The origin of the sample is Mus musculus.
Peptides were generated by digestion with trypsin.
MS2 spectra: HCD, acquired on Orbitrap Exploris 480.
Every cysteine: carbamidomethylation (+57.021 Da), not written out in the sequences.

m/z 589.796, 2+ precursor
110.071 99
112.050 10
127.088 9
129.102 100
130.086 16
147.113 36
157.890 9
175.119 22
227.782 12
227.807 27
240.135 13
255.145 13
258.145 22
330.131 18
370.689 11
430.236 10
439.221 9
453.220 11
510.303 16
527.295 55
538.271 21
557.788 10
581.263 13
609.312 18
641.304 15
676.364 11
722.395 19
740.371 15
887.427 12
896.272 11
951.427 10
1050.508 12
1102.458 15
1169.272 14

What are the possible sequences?
KVM(+15.99)EHVYEK
How sure: secure

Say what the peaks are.
110.07 imm(H); 129.10 y1-18; 130.09 y1-17; 147.11 y1; 258.15 y2-18; 370.69 b6^2; 439.22 y3; 641.30 b5; 740.37 b6; 887.43 y7-64; 951.43 y7; 1050.51 y8